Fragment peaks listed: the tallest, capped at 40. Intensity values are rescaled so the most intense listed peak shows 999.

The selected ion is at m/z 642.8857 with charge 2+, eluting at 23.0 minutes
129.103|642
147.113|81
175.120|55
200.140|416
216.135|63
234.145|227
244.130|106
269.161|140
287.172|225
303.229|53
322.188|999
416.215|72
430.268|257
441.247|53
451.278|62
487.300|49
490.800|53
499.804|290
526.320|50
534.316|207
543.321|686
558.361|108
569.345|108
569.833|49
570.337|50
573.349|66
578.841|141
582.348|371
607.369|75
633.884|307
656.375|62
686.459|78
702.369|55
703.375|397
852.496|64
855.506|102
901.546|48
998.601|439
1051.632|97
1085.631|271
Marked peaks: 543.321 y10^2, 129.103 y1-H2O, 998.601 y9, 200.140 b2, 633.884 precursor-H2O^2, 499.804 y9^2, 1085.631 y10, 430.268 y4, 234.145 y2, 287.172 b3, 534.316 y10-H2O^2, 269.161 b3-H2O, 558.361 y5, 569.345 int PSQKK, 855.506 b8, 1051.632 b10, 147.113 y1, 686.459 y6, 607.369 y11^2, 216.135 y2-H2O, 451.278 y8^2, 490.800 y9-H2O^2, 441.247 int PSQK, 526.320 b10^2, 570.337 b11^2+i, 569.833 b11^2, 901.546 y8
Best hit: AKSPSQKKPVSK [99%]
Mods: none; Chemical formula: C56H101N17O17; Calculated mass: 1283.7561 Da; Explained intensity: 68%; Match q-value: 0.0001; Source protein: Core histone macro-H2A.1 (MACROH2A1, O75367); Location: 136-147; Precursor neutral mass: 1283.757 Da; Residues whose order the peaks leave open: S5-Q6, P9-V10

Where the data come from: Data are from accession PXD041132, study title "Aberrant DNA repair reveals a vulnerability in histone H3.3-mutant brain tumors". The sample was obtained from Homo sapiens. Proteins were subjected to digestion with trypsin. Note that the data were acquired on Q Exactive HF with HCD fragmentation.